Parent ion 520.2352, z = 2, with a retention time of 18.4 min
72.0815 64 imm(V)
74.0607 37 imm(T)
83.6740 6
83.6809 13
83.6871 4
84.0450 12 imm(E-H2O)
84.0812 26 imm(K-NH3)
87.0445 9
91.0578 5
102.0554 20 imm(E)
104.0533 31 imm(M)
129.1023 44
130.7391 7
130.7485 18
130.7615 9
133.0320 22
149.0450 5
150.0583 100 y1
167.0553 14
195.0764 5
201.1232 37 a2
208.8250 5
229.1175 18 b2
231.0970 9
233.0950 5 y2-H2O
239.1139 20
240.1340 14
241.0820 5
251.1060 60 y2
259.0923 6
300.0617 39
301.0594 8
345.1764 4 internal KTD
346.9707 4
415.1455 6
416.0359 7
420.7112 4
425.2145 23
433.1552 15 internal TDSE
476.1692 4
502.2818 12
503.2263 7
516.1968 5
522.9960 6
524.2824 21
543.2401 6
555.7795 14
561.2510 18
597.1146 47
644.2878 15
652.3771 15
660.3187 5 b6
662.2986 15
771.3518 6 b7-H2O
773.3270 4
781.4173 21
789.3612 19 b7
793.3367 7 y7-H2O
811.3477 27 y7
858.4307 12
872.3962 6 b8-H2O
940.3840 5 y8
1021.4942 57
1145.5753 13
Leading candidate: VEKTDSETM (confidence 0.99)
Calculated mass: 1038.4539 Da
Mass error: +1.8 ppm
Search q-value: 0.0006
Precursor neutral mass: 1038.456 Da
Likely also present: EEEKVSRY/2 at m/z 520.26, with b2 259.0923, y3 425.2145, y4 524.2824, y5 652.3771, y6 781.4173, b7 858.4307

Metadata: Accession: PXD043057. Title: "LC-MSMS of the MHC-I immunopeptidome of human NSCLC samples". The sample was obtained from Homo sapiens. Conditions of this sample: material: lung tumor tissue; clinical group: non-small cell lung carcinoma; extract: MHC class I immunoprecipitation (W6/32), eluted peptides. Take into account that no protease digestion was applied to these peptides. These spectra were measured on orbitrap.